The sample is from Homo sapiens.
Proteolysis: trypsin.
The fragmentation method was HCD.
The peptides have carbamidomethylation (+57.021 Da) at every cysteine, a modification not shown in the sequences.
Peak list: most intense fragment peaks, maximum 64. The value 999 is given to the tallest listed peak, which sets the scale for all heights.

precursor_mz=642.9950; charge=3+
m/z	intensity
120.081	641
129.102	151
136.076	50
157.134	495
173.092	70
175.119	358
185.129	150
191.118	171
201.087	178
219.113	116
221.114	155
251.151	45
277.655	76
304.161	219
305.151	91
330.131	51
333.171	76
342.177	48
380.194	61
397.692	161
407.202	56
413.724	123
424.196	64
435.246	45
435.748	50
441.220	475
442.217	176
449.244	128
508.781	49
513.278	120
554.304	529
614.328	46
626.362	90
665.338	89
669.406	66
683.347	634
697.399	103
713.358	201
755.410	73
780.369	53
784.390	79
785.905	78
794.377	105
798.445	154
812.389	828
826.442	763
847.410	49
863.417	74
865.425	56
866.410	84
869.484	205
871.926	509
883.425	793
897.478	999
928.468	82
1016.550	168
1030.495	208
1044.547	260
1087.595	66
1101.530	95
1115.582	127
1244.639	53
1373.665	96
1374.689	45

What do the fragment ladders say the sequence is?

Precursor m/z = 642.9950, charge = 3+, neutral mass = 1925.963 Da.

y ions: C-terminus first, starting mass water plus a proton (19.018):
y1 175.119: +156.101 = R
y2 304.161: +129.042 = E
y3 441.220: +137.059 = H
y4 554.304: +113.084 = L/I
y5 683.347: +129.043 = E
y6 812.389: +129.042 = E
y7 883.425: +71.036 = A
y8 1030.495: +147.070 = F
y9 1101.530: +71.035 = A
Step from the final y ion to the whole peptide (MH+): 825.44 = a gap of unknown composition

Take a proton (1.007) as the start and read the b series from the N-terminus:
b2 185.129: +184.122 = a mass that would fit A + L/I
b(n) 513.278: +328.149 = a gap of unknown composition
b(n) 626.362: +113.084 = L/I
b(n) 697.399: +71.037 = A
b(n) 826.442: +129.043 = E
b(n) 897.478: +71.036 = A
b(n) 1044.547: +147.069 = F
b(n) 1115.582: +71.035 = A
b(n) 1373.665: +258.083 = perhaps E + E

That gives [184.122 Da][328.149 Da]LAEAFAEELHER; these steps do not settle the rest. Mass does not tell L from I, so L stands for either.

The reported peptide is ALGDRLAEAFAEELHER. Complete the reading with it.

- AL: calculated 184.121, observed 184.122
- GDR: calculated 328.150, observed 328.149
Its calculated mass is 1925.960 Da, and the precursor gives 1925.963.

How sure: 99%
Assignments: 120.081 imm. F, 157.134 a2, 173.092 internal-AE-CO, 175.119 y1, 185.129 b2, 191.118 internal-AF-CO, 201.087 internal-AE, 219.113 internal-AF, 221.114 y3^2, 251.151 internal-LH, 277.655 y4^2, 304.161 y2, 330.131 internal-AEE, 333.171 y5-H2O^2, 342.177 y5^2, 380.194 internal-ELH, 397.692 y6-H2O^2, 413.724 b8^2, 424.196 y3-NH3, 441.220 y3, 442.217 y7^2, 449.244 b9^2, 513.278 b5, 554.304 y4, 626.362 b6, 665.338 y5-H2O, 669.406 a7, 683.347 y5, 697.399 b7, 785.905 y13^2, 794.377 y6-H2O, 798.445 a8, 812.389 y6, 826.442 b8, 863.417 y15-NH3^2, 869.484 a9, 871.926 y15^2, 883.425 y7, 897.478 b9, 928.468 y16^2, 1016.550 a10, 1030.495 y8, 1044.547 b10, 1087.595 a11, 1101.530 y9, 1115.582 b11, 1373.665 b13